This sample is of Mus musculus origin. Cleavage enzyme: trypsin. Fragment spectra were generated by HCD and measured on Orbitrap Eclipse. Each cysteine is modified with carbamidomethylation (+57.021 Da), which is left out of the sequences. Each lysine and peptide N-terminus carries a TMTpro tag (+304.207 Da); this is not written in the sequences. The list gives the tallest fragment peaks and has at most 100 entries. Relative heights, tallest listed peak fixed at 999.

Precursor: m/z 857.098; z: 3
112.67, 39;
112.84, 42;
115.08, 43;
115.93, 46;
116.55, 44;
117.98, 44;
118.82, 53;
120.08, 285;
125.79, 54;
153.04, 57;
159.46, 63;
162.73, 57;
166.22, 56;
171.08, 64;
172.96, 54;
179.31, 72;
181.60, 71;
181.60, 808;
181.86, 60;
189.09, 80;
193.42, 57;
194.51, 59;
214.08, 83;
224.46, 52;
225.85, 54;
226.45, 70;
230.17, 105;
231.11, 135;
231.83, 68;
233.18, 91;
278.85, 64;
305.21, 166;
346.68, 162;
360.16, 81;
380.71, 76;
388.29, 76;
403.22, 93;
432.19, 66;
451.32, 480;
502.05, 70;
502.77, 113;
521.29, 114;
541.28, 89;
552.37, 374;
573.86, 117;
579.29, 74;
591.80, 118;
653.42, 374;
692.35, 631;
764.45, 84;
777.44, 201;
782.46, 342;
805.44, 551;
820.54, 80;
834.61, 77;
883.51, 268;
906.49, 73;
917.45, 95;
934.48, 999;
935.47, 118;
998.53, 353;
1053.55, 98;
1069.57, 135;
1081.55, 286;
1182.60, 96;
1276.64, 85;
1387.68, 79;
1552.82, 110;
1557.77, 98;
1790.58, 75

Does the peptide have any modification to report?
Yes: deamidation on N14.

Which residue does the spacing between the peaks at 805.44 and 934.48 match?
The step is 129.04; glutamate (E) has residue mass 129.04 and matches it.

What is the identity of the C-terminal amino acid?
Lysine (K).

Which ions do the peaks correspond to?
451.32 [y1], 552.37 [y2], 653.42 [y3], 782.46 [y4], 883.51 [y5], 998.53 [y6], 1069.57 [y7], 1387.68 [y11], 521.29 [b2], 692.35 [b4], 805.44 [b5], 934.48 [b6], 1081.55 [b7], 1182.60 [b8], 764.45 [y4-H2O], 917.45 [b6-NH3], 777.44 [a5], 906.49 [a6], 1053.55 [a7], 171.08 [int. TS-H2O], 189.09 [int. TS], 120.08 [Imm-F], 305.21 [whole tag]

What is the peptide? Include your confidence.
  SENGLEFTSSGSAN[Deamidated]TETTK - 99%

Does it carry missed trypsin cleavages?
No, none.